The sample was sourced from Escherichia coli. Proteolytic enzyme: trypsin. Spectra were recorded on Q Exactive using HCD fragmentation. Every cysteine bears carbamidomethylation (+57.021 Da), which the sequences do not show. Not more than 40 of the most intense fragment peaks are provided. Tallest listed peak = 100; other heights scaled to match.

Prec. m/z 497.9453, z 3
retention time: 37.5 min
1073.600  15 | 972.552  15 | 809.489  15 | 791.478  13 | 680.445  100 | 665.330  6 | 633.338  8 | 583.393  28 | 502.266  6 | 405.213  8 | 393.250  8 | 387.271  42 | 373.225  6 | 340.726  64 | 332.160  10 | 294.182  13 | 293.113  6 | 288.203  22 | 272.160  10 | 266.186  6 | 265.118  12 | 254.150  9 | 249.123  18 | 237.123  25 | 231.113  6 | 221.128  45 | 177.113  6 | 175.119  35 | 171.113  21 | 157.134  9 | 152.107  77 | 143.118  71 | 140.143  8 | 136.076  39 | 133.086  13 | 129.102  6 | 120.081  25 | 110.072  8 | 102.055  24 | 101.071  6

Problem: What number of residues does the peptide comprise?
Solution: Residues: 12.

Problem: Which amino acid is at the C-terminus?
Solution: R, that is, arginine.

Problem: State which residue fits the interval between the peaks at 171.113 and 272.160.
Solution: Spacing 101.047 -> threonine (T), residue mass 101.048.

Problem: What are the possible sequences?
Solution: GLTFTYEPK[Crotonyl]VLR
Confidence: 99%

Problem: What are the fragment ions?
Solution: 102.06: imm E, 120.08: imm F, 136.08: imm Y, 143.12: a(2), 171.11: b(2), 175.12: y(1), 221.13: internal-TF-CO, 231.11: internal-TF-H2O, 237.12: internal-TY-CO, 249.12: internal-TF, 254.15: b(3)-H2O, 265.12: internal-TY, 266.19: internal-PK[Crotonyl]-CO, 272.16: b(3), 288.20: y(2), 293.11: internal-YE, 294.18: internal-PK[Crotonyl], 340.73: y(5)^2, 387.27: y(3), 393.25: internal-PK[Crotonyl]V, 502.27: b(5)-H2O, 583.39: y(4), 665.33: b(6)-H2O, 680.45: y(5), 791.48: y(6)-H2O, 809.49: y(6), 972.55: y(7), 1073.60: y(8)

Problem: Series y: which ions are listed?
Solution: y1, y2, y3, y4, y5, y6, y7 and y8.

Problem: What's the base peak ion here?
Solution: For m/z 680.445, the assignment is y(5): the last 5 residues (PKVLR), charge 1+.

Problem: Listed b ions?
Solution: b2 and b3.

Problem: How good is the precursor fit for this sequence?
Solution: Expected m/z 497.9450; deviation +0.5 ppm.